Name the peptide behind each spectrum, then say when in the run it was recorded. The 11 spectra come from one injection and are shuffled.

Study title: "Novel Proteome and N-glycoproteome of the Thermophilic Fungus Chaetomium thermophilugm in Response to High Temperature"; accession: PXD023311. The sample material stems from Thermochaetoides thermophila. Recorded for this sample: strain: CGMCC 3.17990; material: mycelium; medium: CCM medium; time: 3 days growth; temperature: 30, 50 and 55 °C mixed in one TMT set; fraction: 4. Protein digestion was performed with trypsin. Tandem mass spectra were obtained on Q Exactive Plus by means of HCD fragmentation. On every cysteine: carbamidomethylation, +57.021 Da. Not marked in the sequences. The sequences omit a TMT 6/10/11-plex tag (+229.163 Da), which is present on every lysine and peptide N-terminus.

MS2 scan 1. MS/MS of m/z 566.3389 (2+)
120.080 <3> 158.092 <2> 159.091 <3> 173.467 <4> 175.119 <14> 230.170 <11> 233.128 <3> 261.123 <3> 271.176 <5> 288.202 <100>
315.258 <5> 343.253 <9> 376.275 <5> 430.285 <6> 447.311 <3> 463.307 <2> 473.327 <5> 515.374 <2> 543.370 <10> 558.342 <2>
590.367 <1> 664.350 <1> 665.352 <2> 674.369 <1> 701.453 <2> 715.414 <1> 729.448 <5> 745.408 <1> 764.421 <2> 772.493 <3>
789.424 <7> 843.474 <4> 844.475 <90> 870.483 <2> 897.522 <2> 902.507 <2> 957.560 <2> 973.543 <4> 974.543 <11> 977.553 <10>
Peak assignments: 158.092 (y(1)-17), 159.091 (imm(W)), 175.119 (y(1)), 230.170 (tag ion), 271.176 (y(2)-17), 288.202 (y(2)), 315.258 (a(1)), 343.253 (b(1)), 430.285 (b(2)), 515.374 (a(3)), 543.370 (b(3)), 701.453 (a(4)), 729.448 (b(4)), 789.424 (y(6)), 844.475 (b(5)), 957.560 (b(6))
First choice: ISLWDIR (99%)
RT: 30.4 min

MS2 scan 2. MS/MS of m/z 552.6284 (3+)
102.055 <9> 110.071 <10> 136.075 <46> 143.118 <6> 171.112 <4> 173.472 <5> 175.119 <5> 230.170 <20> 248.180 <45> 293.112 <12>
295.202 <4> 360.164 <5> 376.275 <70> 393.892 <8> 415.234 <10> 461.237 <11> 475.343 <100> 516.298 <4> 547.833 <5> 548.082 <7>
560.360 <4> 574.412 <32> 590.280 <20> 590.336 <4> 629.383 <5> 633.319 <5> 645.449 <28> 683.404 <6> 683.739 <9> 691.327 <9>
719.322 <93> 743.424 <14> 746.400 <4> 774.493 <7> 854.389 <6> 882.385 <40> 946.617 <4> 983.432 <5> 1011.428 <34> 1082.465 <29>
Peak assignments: 102.055 (imm(E)), 136.075 (imm(Y)), 143.118 (int. AV-28), 171.112 (int. AV), 230.170 (tag ion), 293.112 (int. EY), 376.275 (y(1)), 461.237 (b(2)), 475.343 (y(2)), 574.412 (y(3)), 590.280 (b(3)), 645.449 (y(4)), 691.327 (a(4)), 719.322 (b(4)), 774.493 (y(5)), 854.389 (a(5)), 882.385 (b(5)), 983.432 (a(6)), 1011.428 (b(6)), 1082.465 (b(7))
First choice: ACEEYEAVVK (99%)
RT: 18.8 min

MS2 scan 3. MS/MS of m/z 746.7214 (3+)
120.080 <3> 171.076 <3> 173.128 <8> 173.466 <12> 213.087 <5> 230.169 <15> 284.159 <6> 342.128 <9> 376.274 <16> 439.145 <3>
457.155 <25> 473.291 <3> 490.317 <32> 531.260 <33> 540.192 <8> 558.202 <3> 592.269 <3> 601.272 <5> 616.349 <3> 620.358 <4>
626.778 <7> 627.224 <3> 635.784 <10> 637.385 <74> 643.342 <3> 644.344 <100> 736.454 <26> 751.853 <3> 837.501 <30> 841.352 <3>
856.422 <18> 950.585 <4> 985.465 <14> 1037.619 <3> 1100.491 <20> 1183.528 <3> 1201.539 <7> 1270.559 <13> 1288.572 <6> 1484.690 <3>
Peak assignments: 120.080 (imm(F)), 213.087 (int. PD), 230.169 (tag ion), 342.128 (int. PDE), 376.274 (y(1)), 457.155 (int. PDED), 473.291 (y(2)-17), 490.317 (y(2)), 531.260 (b(3)), 558.202 (int. PDEDT), 616.349 (a(4)), 620.358 (y(3)-17), 637.385 (y(3)), 644.344 (b(4)), 736.454 (y(4)), 837.501 (y(5)), 856.422 (b(6)), 950.585 (y(6)), 985.465 (b(7)), 1037.619 (y(7)), 1100.491 (b(8)), 1183.528 (b(9)-18), 1201.539 (b(9)), 1270.559 (b(10)-18), 1288.572 (b(10)), 1484.690 (b(12)-18)
First choice: DADIPDEDTSLTVFNK (99%)
RT: 26.8 min

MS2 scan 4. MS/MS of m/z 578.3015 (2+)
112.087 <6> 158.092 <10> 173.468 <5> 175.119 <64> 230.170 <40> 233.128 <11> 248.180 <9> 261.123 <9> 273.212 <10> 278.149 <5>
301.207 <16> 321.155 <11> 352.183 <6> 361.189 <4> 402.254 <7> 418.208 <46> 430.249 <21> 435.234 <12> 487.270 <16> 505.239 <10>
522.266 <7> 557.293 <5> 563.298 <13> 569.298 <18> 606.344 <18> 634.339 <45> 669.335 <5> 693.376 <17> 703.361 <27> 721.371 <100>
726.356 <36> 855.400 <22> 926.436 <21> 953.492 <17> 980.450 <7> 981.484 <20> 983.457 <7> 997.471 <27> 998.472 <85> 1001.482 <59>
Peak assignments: 112.087 (imm(R-17)), 158.092 (y(1)-17), 175.119 (y(1)), 230.170 (tag ion), 233.128 (int. PY-28), 261.123 (int. PY), 273.212 (a(1)), 301.207 (b(1)), 321.155 (y(2)-17), 402.254 (a(2)), 418.208 (y(3)-17), 430.249 (b(2)), 435.234 (y(3)), 487.270 (b(3)), 505.239 (y(4)-17), 522.266 (y(4)), 569.298 (p-18(2+)), 606.344 (a(4)), 634.339 (b(4)), 669.335 (y(5)), 693.376 (a(5)), 703.361 (b(5)-18), 721.371 (b(5)), 726.356 (y(6)), 855.400 (y(7)), 953.492 (a(7)), 981.484 (b(7))
First choice: AEGFSPYR (99%)
RT: 15.8 min

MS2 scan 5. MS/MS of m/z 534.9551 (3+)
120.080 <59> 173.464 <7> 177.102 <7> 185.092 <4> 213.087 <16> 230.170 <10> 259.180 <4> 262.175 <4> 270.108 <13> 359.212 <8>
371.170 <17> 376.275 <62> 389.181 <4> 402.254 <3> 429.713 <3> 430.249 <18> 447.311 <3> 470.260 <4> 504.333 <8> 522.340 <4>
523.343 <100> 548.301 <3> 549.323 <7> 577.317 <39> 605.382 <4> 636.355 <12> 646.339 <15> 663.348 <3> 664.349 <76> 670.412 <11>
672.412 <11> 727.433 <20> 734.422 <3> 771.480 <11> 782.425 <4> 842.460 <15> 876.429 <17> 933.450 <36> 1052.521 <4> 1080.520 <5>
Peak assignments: 120.080 (imm(F)), 185.092 (int. SP), 213.087 (int. PD), 230.170 (tag ion), 262.175 (y(2)(2+)), 270.108 (int. PDG), 359.212 (b(1)), 376.275 (y(1)), 402.254 (a(2)), 430.249 (b(2)), 470.260 (y(6)(2+)), 523.343 (y(2)), 549.323 (a(3)), 577.317 (b(3)), 636.355 (a(4)), 646.339 (b(4)-18), 664.349 (b(4)), 670.412 (y(3)), 727.433 (y(4)), 842.460 (y(5)), 876.429 (b(6)), 933.450 (b(7)), 1052.521 (a(8)), 1080.520 (b(8))
First choice: EAFSPDGFFK (99%)
RT: 29.4 min

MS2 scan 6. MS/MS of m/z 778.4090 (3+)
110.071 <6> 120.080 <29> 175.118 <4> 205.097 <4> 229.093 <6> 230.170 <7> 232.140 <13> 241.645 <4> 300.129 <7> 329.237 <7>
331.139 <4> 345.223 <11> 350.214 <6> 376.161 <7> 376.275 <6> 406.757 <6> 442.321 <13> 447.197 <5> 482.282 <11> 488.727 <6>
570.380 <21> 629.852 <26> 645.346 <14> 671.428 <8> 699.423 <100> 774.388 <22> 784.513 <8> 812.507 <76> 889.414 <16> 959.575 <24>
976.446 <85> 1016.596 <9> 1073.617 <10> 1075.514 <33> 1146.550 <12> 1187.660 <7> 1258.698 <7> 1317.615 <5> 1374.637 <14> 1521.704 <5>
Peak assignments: 110.071 (imm(H)), 120.080 (imm(F)), 175.118 (y(1)), 205.097 (int. FG), 229.093 (int. GGN), 230.170 (tag ion), 232.140 (y(2)), 241.645 (y(4)(2+)), 300.129 (int. GGNA), 329.237 (b(1)), 345.223 (y(3)), 376.161 (int. FGGN), 442.321 (b(2)), 482.282 (y(4)), 488.727 (y(8)(2+)), 570.380 (b(3)), 645.346 (y(5)), 671.428 (a(4)), 699.423 (b(4)), 774.388 (y(6)), 784.513 (a(5)), 812.507 (b(5)), 889.414 (y(7)), 959.575 (b(6)), 976.446 (y(8)), 1016.596 (b(7)), 1073.617 (b(8)), 1075.514 (y(9)), 1146.550 (y(10)), 1187.660 (b(9)), 1258.698 (b(10)), 1317.615 (y(12)), 1374.637 (y(13)), 1521.704 (y(14))
First choice: VLQEIFGGNAVSDEYHIGR (99%)
RT: 31.8 min

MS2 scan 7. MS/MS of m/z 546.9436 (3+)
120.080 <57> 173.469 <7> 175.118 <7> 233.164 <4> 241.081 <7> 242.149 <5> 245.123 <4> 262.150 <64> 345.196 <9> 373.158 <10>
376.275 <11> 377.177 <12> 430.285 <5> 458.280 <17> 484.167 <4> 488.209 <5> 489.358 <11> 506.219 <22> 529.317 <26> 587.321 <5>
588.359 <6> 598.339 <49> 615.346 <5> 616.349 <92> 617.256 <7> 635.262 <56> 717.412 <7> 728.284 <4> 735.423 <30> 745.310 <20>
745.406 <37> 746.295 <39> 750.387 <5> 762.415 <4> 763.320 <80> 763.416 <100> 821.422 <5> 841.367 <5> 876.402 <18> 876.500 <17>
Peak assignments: 120.080 (imm(F)), 175.118 (y(1)), 242.149 (int. IQ), 245.123 (y(2)-17), 262.150 (y(2)), 345.196 (b(1)), 373.158 (y(6)-18(2+)), 377.177 (y(3)), 430.285 (a(2)), 458.280 (b(2)), 488.209 (y(4)-18), 506.219 (y(4)), 529.317 (b(3)), 598.339 (b(4)-18), 616.349 (b(4)), 617.256 (y(5)-18), 635.262 (y(5)), 735.423 (a(5)), 745.310 (y(6)-18), 745.406 (b(5)-18), 746.295 (y(6)-17), 763.320 (y(6)), 763.416 (b(5)), 876.402 (y(7)), 876.500 (b(6))
First choice: DIASFIQEEDSR (99%)
RT: 27.2 min

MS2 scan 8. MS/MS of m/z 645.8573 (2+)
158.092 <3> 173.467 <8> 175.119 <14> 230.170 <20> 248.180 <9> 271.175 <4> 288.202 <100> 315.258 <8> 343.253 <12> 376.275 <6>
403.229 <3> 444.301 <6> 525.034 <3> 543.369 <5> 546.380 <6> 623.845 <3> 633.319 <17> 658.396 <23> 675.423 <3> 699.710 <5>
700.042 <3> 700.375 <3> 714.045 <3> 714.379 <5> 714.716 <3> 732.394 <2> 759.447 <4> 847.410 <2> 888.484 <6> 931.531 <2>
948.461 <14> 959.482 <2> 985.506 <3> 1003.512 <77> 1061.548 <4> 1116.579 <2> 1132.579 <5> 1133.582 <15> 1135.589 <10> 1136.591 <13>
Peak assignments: 158.092 (y(1)-17), 175.119 (y(1)), 230.170 (tag ion), 271.175 (y(2)-17), 288.202 (y(2)), 315.258 (a(1)), 343.253 (b(1)), 403.229 (y(3)), 444.301 (b(2)), 543.369 (b(3)), 633.319 (y(5)), 658.396 (b(4)), 759.447 (b(5)), 847.410 (y(7)), 888.484 (b(6)), 948.461 (y(8)), 985.506 (b(7)-18), 1003.512 (b(7))
First choice: ITVDTEDIR (99%)
RT: 18.9 min

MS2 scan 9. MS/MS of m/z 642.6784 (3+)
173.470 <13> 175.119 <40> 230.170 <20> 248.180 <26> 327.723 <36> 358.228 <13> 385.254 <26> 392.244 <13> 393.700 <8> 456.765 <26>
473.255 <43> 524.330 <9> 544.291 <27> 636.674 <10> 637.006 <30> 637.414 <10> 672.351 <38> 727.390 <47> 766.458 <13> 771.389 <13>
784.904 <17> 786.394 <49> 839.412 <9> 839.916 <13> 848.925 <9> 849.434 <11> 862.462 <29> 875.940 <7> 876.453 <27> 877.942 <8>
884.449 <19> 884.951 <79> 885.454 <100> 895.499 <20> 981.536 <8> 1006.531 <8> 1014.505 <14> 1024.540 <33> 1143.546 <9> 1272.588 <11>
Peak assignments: 175.119 (y(1)), 230.170 (tag ion), 327.723 (y(5)(2+)), 358.228 (b(1)), 385.254 (y(3)), 392.244 (y(6)(2+)), 456.765 (y(7)(2+)), 473.255 (b(2)), 524.330 (y(4)-17), 544.291 (b(3)), 636.674 (p-18(3+)), 637.006 (p-17(3+)), 637.414 (y(5)-17), 672.351 (b(4)), 727.390 (y(12)(2+)), 766.458 (y(6)-17), 771.389 (b(11)(2+)), 784.904 (y(13)(2+)), 786.394 (b(5)), 876.453 (b(13)(2+)), 885.454 (b(6)), 895.499 (y(7)-17), 1014.505 (b(7)), 1024.540 (y(8)-17), 1143.546 (b(8)), 1272.588 (b(9))
First choice: QDAQNVEEELRPLR (99%)
RT: 19.1 min

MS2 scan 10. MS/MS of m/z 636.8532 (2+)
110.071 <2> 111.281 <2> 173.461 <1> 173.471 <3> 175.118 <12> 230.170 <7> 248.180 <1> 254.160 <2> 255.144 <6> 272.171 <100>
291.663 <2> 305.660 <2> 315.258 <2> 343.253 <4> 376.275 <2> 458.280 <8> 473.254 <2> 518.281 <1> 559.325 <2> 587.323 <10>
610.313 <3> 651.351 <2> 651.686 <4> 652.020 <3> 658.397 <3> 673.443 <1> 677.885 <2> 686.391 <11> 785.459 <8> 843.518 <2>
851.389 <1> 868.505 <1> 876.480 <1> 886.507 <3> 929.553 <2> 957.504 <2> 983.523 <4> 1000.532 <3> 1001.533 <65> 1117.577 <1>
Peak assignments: 175.118 (y(1)), 230.170 (tag ion), 254.160 (y(2)-18), 255.144 (y(2)-17), 272.171 (y(2)), 315.258 (a(1)), 343.253 (b(1)), 458.280 (b(2)), 559.325 (a(3)), 587.323 (b(3)), 658.397 (a(4)), 686.391 (b(4)), 785.459 (b(5)), 886.507 (b(6)), 983.523 (b(7)-18), 1001.533 (b(7))
First choice: IDEVVTDPR (99%)
RT: 17.7 min

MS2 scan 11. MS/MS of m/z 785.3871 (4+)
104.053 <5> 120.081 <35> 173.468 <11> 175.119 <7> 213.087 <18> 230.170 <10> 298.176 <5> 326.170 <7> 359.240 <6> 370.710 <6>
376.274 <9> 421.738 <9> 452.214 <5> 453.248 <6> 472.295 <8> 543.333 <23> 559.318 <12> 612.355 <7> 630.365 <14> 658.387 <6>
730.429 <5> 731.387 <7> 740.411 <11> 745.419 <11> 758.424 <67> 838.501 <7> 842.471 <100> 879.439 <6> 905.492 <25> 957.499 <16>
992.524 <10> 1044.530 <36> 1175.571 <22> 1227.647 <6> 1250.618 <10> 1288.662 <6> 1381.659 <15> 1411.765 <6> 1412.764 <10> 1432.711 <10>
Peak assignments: 104.053 (imm(M)), 120.081 (imm(F)), 175.119 (y(1)), 213.087 (int. PD), 230.170 (tag ion), 326.170 (int. PDI), 359.240 (y(3)), 421.738 (y(8)(2+)), 472.295 (b(2)), 543.333 (b(3)), 559.318 (y(5)), 612.355 (b(4)-18), 630.365 (b(4)), 658.387 (y(6)), 730.429 (a(5)), 740.411 (b(5)-18), 745.419 (y(7)), 758.424 (b(5)), 842.471 (y(8)), 879.439 (y(17)(2+)), 905.492 (b(6)), 957.499 (y(9)), 992.524 (b(7)), 1044.530 (y(10)), 1175.571 (y(11)), 1250.618 (b(11)), 1288.662 (y(12)), 1381.659 (b(12)), 1432.711 (y(14))
First choice: ELASQFSSGGGMPDIGSLMSDPSVAELAR (99%)
RT: 33.5 min